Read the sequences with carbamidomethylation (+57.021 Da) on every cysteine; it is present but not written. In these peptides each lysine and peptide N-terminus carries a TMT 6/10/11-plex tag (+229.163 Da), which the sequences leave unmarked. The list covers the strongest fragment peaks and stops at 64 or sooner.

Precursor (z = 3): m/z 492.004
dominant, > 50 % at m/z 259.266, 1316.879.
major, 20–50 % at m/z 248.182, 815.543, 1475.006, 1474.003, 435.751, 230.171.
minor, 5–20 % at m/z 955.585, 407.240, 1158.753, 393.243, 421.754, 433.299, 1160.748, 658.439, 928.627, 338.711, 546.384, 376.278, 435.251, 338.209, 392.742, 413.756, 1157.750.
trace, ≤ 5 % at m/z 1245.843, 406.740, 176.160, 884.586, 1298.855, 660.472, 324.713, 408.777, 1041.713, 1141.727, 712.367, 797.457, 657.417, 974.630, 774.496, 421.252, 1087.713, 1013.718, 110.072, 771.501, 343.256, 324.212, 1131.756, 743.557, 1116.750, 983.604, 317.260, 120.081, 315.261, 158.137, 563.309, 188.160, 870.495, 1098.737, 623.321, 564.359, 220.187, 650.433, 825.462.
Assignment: LKDLIGK (prob. 0.85) or something else (prob. 0.15)
Modifications: only the fixed ones
Formula: C60[13C]12H127N12[15N]3O16
Backbone bonds with an ion: 6 of 6
Stretches of unproven order: none
Annotated peaks:
whole tag: 230.17
a_1: 315.26
b_1: 343.26
y_1: 376.28
y_2: 433.30
y_3: 546.38
y_5: 774.50
b_3: 815.54
b_4: 928.63
a_5: 1013.72
b_5: 1041.71
b_6: 1098.74
y_6: 1131.76
p: 1474.00
p iso1: 1475.01

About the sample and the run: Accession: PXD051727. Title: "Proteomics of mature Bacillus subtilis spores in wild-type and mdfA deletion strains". The sample was taken from Bacillus subtilis PY79. The sample: strain: PY79; material: mature spores; extract: high pH reversed-phase peptide fraction; fraction: 8. Protease for the digest: trypsin. Tandem mass spectra were obtained on Orbitrap Fusion.